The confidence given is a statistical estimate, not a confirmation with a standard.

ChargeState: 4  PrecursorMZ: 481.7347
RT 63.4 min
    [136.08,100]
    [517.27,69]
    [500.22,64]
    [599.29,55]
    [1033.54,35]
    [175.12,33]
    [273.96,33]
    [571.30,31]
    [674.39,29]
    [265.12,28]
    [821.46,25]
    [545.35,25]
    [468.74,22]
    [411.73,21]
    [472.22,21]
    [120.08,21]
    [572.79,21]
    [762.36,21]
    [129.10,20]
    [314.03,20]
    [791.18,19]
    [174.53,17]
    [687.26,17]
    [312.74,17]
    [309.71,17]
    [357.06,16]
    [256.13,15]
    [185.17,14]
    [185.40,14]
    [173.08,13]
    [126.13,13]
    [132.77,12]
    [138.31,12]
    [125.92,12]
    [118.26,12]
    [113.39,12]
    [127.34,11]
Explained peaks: 120.08: imm(F), 136.08: imm(Y), 175.12: y1, 468.74: y7^2+, 500.22: b4, 517.27: y8^2+, 545.35: y4, 571.30: a5, 599.29: b5, 674.39: y5, 762.36: b6, 821.46: y6, 1033.54: y8
Candidate: [Carbamidomethyl]-NRDGVYEPDFEKLER, probability 0.70
Measured neutral mass: 1922.910 Da

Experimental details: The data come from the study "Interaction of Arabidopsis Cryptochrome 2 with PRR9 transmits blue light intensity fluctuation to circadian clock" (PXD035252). Sampled organism(s): Arabidopsis thaliana. The study asks how blue light intensity reaches the Arabidopsis circadian clock, showing that CRY2 binds the clock protein PRR9 and limits its phosphorylation. Immunoprecipitation-mass spectrometry of PRR9-GFP from blue-light-exposed transgenic seedlings, in biological replicates, was used to map in vivo PRR9 phosphorylation sites. Sample conditions: genotype: PRR9:PRR9-GFP transgenic; material: seedlings; treatment: blue light 40 µmol m-2 s-1; time: 5 h blue light from ZT0 (ZT5); medium: MS medium with 3% sucrose; extract: GFP-Trap immunoprecipitation of PRR9-GFP, on-bead trypsin digest. Proteolysis: trypsin. Which instrument and fragmentation? Orbitrap Fusion Lumos and HCD.